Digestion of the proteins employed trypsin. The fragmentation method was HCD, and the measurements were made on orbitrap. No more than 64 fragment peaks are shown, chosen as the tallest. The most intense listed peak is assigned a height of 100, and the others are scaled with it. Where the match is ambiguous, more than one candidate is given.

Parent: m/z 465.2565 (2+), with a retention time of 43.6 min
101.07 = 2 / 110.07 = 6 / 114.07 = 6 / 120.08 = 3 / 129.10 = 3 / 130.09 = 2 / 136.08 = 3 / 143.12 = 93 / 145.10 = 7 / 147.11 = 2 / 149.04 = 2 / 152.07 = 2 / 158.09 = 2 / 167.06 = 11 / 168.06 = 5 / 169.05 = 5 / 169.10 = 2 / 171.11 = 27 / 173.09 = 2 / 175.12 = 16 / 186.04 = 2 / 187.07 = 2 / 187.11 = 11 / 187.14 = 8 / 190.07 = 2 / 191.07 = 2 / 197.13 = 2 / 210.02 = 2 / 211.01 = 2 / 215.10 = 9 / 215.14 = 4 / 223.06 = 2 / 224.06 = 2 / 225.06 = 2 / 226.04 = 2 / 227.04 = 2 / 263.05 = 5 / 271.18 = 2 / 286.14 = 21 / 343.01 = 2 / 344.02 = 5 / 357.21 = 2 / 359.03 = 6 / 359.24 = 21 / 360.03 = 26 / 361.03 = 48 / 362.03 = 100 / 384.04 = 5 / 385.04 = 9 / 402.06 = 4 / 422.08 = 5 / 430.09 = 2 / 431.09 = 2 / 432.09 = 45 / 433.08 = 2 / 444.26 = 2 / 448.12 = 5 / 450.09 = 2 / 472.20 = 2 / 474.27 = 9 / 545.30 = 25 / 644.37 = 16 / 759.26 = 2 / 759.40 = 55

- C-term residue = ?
  Arginine [R].

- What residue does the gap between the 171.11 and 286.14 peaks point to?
  Delta = 115.03; match: aspartate (D) (residue mass 115.03).

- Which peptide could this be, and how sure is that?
  AVDVADAIR
Conf.: 99%

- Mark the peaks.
  143.12: a2, 158.09: y1-17, 171.11: b2, 175.12: y1, 187.07: int. AD, 187.11: int. VD-28, 215.10: int. VD, 271.18: y2-17, 286.14: b3, 359.24: y3, 474.27: y4, 545.30: y5, 644.37: y6, 759.40: y7

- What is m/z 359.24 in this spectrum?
  That peak, m/z 359.24, is y3: the last 3 residues (AIR), charge 1+.

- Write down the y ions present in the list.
  y1, y3, y4, y5, y6 and y7.

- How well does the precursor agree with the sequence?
  The calculated m/z is 465.2562, so the error is +0.7 ppm.